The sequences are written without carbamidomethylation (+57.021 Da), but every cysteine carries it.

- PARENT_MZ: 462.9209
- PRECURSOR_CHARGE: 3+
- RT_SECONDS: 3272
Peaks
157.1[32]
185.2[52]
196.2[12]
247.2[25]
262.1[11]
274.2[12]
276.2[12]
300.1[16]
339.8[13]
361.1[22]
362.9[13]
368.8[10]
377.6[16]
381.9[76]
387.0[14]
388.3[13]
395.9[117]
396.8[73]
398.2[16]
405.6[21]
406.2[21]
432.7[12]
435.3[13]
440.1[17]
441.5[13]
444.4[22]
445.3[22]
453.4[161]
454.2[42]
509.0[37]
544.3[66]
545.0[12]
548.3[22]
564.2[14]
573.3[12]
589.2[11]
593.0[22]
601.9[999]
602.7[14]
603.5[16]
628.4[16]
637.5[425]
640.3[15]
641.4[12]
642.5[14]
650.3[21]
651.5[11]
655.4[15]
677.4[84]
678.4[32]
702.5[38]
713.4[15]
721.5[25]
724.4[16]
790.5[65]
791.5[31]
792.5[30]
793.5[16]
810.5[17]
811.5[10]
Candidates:
1. LADAGLAEEELKK (prob. 90%)
Modifications: none
Molecular formula: C60H103N15O22
Calculated mass: 1385.7402 Da
Matched intensity: 57%
Bonds covered: 4 of 12
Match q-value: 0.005
Protein match: ComE operon protein 2 (comEB, P32393)
Measured neutral mass: 1385.741 Da
Annotated peaks:
mz,ion
509.0,y9^2
544.3,y10^2
601.9,y11^2
637.5,y12^2
185.2,b2
157.1,a2
395.9,y11-18^3 or y11-17^3

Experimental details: Sample origin: Bacillus subtilis subsp. subtilis str. 168. Sample details: strain: 168 trp+; material: cells; extract: trypsin digest; method: LTQ Orbitrap Elite, CID. Peptides were generated by digestion with trypsin. Peptides were fragmented with CID. Expect fragment mass errors of up to 0.5 m/z.